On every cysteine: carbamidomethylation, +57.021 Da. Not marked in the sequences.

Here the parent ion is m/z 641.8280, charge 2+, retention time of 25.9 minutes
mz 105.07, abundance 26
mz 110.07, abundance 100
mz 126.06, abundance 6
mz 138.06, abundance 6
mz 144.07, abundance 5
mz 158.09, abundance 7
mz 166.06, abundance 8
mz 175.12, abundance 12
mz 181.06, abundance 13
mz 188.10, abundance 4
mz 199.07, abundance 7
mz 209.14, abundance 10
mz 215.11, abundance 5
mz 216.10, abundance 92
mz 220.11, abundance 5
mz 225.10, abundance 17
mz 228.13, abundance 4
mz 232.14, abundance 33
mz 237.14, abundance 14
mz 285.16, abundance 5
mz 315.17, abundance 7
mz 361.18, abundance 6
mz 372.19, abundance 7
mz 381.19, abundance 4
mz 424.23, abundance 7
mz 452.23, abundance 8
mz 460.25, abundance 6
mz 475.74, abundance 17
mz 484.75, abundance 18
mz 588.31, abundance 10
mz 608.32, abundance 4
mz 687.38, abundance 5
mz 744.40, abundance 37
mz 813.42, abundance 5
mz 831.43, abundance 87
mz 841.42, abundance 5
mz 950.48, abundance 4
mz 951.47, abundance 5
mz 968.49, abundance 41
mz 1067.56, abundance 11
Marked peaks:
110.07: imm H
158.09: y1-NH3
175.12: y1
188.10: a2
199.07: b2-NH3
209.14: int. VH-CO
215.11: y2-NH3
216.10: b2
225.10: int. HS
228.13: int. QV
232.14: y2
237.14: int. VH
285.16: int. GVQ
315.17: b3
361.18: y3
372.19: int. SGVQ
381.19: int. VHSG
424.23: a4
452.23: b4
460.25: y4
475.74: y9-H2O^2+
484.75: y9^2+
588.31: y5
687.38: y6
744.40: y7
813.42: y8-H2O
831.43: y8
950.48: y9-H2O
951.47: y9-NH3
968.49: y9
1067.56: y10
Top hit: SQVHSGVQVEGR
Probability correct: 0.99
Modified residues: none
Specificity: one end was not made by the enzyme
Residues whose order the peaks leave open: S1-Q2

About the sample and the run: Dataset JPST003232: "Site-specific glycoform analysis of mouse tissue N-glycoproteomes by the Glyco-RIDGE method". The sample derives from Mus musculus. Sample details: material: stomach. The protein sample was treated with trypsin for digestion. Mass spectrometer: LTQ Orbitrap Velos.